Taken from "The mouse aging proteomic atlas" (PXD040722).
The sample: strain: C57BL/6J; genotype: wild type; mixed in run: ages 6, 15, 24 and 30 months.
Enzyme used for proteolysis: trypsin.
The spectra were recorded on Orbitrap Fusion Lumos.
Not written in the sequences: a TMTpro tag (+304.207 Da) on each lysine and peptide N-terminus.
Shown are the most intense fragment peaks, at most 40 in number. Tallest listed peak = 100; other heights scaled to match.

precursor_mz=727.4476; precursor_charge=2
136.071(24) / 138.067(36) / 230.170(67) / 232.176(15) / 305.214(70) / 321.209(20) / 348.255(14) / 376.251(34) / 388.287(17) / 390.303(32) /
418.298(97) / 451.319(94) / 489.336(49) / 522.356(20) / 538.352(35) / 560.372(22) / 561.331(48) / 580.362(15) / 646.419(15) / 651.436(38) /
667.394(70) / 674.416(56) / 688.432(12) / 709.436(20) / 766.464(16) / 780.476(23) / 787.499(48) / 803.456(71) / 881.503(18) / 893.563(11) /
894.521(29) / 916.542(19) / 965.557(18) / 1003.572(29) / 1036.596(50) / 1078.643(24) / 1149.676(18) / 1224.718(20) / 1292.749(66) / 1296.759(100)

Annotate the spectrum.
m/z 451.319: y1 +K
m/z 580.362: y2 +E
m/z 667.394: y3 +S
m/z 780.476: y4 +I
m/z 893.563: y5 +L
m/z 1078.643: y7 +GQ
m/z 376.251: b1 +A
m/z 561.331: b3 +GQ
m/z 674.416: b4 +L
m/z 787.499: b5 +I
m/z 1003.572: b7 +SE
m/z 348.255: a1
m/z 646.419: a4
m/z 305.214: intact tag

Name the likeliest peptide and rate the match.
1. AGQLISEK: 99%